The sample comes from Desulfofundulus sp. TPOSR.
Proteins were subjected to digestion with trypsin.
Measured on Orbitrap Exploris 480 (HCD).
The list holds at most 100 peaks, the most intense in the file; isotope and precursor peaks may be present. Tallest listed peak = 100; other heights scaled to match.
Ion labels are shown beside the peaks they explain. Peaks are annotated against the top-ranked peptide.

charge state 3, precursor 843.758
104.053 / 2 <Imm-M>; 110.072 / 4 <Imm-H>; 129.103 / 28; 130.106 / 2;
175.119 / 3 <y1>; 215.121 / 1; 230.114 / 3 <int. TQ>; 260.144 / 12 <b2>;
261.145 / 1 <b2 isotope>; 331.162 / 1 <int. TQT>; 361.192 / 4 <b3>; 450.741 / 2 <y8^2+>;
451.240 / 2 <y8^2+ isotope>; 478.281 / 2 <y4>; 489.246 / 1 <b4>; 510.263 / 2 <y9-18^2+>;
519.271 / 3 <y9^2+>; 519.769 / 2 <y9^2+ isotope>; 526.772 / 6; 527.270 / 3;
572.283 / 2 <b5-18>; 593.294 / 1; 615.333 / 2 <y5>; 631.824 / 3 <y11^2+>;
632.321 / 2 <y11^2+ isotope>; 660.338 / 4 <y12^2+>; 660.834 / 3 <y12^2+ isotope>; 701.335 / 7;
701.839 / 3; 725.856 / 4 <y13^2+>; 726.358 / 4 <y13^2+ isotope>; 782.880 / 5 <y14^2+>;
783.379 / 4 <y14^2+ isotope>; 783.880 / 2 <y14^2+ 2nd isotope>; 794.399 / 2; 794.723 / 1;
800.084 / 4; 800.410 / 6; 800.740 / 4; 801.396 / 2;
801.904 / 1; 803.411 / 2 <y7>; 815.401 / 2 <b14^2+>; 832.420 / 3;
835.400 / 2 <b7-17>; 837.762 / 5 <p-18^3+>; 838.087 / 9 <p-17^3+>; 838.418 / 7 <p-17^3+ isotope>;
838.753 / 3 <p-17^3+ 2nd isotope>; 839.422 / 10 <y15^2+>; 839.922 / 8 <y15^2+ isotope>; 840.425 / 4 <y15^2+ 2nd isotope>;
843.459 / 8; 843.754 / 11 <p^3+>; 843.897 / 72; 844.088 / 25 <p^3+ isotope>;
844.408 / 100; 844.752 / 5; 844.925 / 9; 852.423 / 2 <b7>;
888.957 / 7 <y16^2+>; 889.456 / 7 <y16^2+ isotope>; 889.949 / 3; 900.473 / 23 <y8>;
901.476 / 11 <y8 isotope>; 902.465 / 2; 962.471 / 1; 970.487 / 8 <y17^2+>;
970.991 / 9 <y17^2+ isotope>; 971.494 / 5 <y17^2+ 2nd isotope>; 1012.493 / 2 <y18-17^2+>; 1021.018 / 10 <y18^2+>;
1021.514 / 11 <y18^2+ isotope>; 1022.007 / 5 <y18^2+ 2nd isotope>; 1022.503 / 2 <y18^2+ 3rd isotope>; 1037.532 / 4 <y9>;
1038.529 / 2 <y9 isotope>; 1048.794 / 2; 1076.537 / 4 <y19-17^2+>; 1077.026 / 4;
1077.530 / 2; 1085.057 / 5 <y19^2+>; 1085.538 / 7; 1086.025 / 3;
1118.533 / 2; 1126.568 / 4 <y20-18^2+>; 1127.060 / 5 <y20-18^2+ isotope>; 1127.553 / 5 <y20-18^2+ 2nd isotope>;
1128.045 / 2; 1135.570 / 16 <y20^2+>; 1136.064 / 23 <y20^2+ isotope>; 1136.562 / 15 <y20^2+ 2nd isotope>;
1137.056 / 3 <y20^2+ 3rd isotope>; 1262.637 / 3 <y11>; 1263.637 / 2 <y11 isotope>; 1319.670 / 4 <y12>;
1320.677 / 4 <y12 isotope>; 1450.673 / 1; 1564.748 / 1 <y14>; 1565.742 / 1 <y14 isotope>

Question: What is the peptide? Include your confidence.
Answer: MKTQTYVLNMGPQHPSTHGVFR
Confidence: 0.99